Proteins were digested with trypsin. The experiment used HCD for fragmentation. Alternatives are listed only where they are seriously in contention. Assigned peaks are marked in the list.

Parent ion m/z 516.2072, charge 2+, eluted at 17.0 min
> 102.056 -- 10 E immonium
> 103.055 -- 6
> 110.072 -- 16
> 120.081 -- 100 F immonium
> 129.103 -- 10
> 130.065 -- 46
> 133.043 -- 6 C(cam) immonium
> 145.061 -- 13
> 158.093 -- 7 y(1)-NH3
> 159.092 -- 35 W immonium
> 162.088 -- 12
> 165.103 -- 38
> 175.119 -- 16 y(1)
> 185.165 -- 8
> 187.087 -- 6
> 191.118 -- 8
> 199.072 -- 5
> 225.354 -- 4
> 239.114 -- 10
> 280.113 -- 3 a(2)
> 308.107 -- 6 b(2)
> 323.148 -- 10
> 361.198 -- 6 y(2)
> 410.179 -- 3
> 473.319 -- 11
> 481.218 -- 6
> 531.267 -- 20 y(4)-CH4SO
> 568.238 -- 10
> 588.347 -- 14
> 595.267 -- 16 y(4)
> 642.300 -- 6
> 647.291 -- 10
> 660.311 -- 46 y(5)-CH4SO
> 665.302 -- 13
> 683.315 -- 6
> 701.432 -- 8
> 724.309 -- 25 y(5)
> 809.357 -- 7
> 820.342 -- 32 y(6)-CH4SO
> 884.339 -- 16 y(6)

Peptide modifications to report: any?
Yes. Modification(s): carbamidomethylation on C2 and oxidation on M5.

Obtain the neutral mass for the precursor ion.
1030.400 Da, i.e. (m/z − 1.00728) × 2.

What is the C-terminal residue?
That is arginine (R).

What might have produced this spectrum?
FC(+57.02)ESM(+15.99)WR (high)

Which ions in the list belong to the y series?
y1, y2, y4, y5 and y6.

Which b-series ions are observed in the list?
b2.

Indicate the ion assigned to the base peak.
m/z 120.081 corresponds to F immonium, i.e. the immonium ion of phenylalanine.